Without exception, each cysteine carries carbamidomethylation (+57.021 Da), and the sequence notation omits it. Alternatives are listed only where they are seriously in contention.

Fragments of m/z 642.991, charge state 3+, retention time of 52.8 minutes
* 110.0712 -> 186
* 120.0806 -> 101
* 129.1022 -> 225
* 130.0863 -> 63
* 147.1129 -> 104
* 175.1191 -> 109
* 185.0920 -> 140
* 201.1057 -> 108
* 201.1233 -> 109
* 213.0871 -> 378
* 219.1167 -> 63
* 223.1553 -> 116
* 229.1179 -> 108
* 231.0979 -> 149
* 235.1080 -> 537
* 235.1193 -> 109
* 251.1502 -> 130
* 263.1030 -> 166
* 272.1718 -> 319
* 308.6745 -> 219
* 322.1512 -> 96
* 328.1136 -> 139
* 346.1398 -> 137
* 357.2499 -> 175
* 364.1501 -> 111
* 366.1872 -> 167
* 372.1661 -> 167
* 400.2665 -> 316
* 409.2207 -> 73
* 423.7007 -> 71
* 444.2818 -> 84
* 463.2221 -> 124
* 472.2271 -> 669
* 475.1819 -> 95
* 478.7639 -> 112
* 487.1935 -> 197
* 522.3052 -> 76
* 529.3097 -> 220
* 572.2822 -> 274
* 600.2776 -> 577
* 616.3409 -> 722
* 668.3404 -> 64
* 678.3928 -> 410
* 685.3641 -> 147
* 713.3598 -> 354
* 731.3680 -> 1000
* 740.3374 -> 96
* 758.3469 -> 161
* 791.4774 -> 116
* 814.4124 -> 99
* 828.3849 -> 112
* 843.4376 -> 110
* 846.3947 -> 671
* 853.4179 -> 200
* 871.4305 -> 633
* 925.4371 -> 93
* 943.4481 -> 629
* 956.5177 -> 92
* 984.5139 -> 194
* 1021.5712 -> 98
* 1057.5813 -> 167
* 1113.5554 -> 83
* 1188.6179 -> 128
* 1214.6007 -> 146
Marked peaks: 175.1191 y1 +R, 272.1718 y2 +P, 400.2665 y3 +K, 529.3097 y4 +E, 616.3409 y5 +S, 308.6745 y5++, 731.3680 y6 +N[Deamidated], 366.1872 y6++, 846.3947 y7 +D, 423.7007 y7++, 943.4481 y8 +P, 472.2271 y8++, 1113.5554 y10 +GL, 1214.6007 y11 +T, 229.1179 b2 +ID, 463.2221 b4 +SF, 600.2776 b5 +H, 713.3598 b6 +I, 814.4124 b7 +T, 871.4305 b8 +G, 984.5139 b9 +L, 925.4371 y8-H2O, 853.4179 b8-H2O, 201.1233 a2, 572.2822 a5, 685.3641 a6, 843.4376 a8, 956.5177 a9, 185.0920 internal PD-CO, 213.0871 internal PD, 223.1553 internal HI-CO, 235.1080 internal SF, 251.1502 internal HI, 328.1136 internal PDN[Deamidated], 372.1661 internal SFH, 409.2207 internal HITG, 487.1935 internal DSFH, 110.0712 H immonium, 120.0806 F immonium
Top candidate: IDSFHITGLPDN[Deamidated]SEKPR, 99%
Theoretical neutral mass: 1925.9483 Da
Backbone bonds with an ion: 14 of 16
Protein match: Intermembrane lipid transfer protein VPS13A (VPS13A, Q96RL7)
Protein's organism: Homo sapiens
Neutral mass: 1925.951 Da
Residues whose order the peaks leave open: I1-D2, S3-F4

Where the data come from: Species: Homo sapiens. Digestion was done with trypsin. Fragmentation technique: HCD.